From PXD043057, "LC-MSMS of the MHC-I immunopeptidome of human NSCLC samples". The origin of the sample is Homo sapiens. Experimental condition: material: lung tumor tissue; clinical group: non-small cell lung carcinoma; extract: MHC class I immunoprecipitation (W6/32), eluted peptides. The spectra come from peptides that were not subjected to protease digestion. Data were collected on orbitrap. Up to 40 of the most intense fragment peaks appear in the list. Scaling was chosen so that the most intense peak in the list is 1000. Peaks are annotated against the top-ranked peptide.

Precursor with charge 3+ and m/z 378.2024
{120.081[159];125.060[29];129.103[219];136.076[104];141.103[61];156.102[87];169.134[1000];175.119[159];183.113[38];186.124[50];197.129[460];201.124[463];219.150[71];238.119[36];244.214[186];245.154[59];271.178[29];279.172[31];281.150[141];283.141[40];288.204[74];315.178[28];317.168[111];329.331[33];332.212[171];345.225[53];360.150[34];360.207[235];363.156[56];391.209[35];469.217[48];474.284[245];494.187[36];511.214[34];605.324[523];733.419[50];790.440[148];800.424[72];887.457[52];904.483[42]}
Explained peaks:
mz,ion
175.12,y1
288.20,y2
474.28,y3
605.32,y4
733.42,y5
790.44,y6
904.48,y7
271.18,y2-NH3
887.46,y7-NH3
201.12,a2
317.17,int. GKM
Proposed peptide: DINGKMWLR
Confidence: firm
Modified residues: none | Formula: C50H81N15O13S | Theoretical neutral mass: 1131.5859 Da | Mass error: -0.5 ppm | Bond coverage: 7 of 8 | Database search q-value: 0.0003 | Species: Homo sapiens | Stretches of unproven order: D1-I2